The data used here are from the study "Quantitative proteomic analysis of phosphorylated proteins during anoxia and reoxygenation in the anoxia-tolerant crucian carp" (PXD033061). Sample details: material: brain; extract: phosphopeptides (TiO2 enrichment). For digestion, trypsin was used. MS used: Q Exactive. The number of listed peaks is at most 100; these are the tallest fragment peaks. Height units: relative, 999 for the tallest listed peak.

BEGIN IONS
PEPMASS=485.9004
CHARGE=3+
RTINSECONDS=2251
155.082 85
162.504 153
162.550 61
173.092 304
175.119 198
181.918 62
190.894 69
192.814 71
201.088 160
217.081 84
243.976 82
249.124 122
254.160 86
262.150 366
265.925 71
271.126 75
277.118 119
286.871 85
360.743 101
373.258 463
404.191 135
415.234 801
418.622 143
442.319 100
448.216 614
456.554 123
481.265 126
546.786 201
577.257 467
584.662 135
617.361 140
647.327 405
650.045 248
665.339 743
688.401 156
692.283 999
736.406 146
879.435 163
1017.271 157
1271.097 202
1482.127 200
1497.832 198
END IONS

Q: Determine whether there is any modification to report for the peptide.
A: Nope.

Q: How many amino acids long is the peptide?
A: Residue count: 12.

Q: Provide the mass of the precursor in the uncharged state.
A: First m/z − 1.00728, then × 3: 1454.679 Da.

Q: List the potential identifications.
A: RPYFTVDEGESR
Conf.: 99%

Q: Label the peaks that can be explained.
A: 175.119 is y1+ | 217.081 is int. ES | 249.124 is int. FT | 254.160 is b2+ | 262.150 is y2+ | 448.216 is y4+ | 577.257 is y5+ | 647.327 is b5-H2O+ | 665.339 is b5+ | 692.283 is y6+ | 879.435 is b7+

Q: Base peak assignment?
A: The peak at m/z 692.283 comes from y6+, that is, the last 6 residues (DEGESR), charge 1+.